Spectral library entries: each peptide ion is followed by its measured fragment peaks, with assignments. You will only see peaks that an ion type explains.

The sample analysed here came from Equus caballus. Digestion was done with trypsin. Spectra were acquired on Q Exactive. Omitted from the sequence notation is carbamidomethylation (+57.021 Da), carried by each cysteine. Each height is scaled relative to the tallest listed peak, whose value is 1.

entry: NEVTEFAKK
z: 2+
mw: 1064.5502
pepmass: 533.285
peak_mz: [101.108, 102.056, 120.081, 129.103, 130.087, 147.113, 216.098, 226.083, 227.067, 244.093, 257.198, 258.182, 275.208, 312.156, 325.151, 326.135, 330.147, 330.167, 343.162, 346.246, 347.208, 348.156, 360.156, 362.206, 378.167, 449.205, 477.235, 493.314, 604.347, 622.358, 705.399, 723.405, 804.465, 822.474, 951.516]
rel: [0.022, 0.426, 0.167, 1.000, 0.168, 0.231, 0.773, 0.335, 0.054, 0.751, 0.077, 0.023, 0.297, 0.118, 0.022, 0.056, 0.019, 0.071, 0.128, 0.172, 0.061, 0.035, 0.024, 0.029, 0.206, 0.111, 0.042, 0.234, 0.042, 0.124, 0.023, 0.453, 0.026, 0.272, 0.022]
assignment: ["imm(K)", "imm(E)", "imm(F)", "y1-H2O+", "y1-NH3+", "y1+", "a2+", "b2-H2O+", "b2-NH3+", "b2+", "y2-H2O+", "y2-NH3+", "y2+", "internal-EVT-H2O", "b3-H2O+", "b3-NH3+", "internal-EFA-H2O", "internal-EVT", "b3+", "y3+", "internal-FAK", "internal-EFA", "internal-TEF-H2O", "y6++", "internal-TEF", "internal-TEFA", "internal-VTEF", "y4+", "y5-H2O+", "y5+", "y6-H2O+", "y6+", "y7-H2O+", "y7+", "y8+"]
Reliability: 99%